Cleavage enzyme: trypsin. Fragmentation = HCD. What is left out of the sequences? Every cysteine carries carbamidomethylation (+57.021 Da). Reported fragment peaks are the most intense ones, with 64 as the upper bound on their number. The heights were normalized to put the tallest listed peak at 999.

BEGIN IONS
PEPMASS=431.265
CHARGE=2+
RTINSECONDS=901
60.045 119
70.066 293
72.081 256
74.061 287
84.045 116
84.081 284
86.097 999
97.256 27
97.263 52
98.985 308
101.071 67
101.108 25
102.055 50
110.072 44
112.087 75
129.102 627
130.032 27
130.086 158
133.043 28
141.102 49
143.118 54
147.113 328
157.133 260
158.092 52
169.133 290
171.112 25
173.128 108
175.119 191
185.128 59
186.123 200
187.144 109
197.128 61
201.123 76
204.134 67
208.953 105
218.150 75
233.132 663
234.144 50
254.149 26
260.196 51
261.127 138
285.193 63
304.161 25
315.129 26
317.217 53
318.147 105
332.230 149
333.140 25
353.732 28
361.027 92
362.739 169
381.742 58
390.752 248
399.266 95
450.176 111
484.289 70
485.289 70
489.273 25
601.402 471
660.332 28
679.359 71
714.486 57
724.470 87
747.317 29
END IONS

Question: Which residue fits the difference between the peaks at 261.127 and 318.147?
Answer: The observed gap, 57.020, agrees with the residue mass of glycine (G), 57.021.

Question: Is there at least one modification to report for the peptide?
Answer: Yes, record oxidation on M1.

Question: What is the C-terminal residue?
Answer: K, lysine.

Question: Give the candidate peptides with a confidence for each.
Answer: {"M[Oxidation]IGLVGKK": "very strong"}

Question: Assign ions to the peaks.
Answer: 72.081 is Imm-V, 84.081 is Imm-K-NH3, 86.097 is Imm-L/I, 101.108 is Imm-K, 129.102 is y1-H2O, 130.086 is y1-NH3, 147.113 is y1, 197.128 is b2-CH4SO, 233.132 is a2, 254.149 is b3-CH4SO, 261.127 is b2, 285.193 is internal-VGK, 318.147 is b3, 332.230 is y3, 399.266 is precursor-CH4SO^2, 601.402 is y6, 714.486 is y7

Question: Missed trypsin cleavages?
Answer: Yes, 1: after K7.

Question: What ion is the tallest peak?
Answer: The peak at m/z 86.097 comes from Imm-L/I, that is, the immonium ion of leucine or isoleucine.

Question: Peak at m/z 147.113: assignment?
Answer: m/z 147.113: y1, the last residue (K), charge 1+.

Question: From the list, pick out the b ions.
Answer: b2 and b3.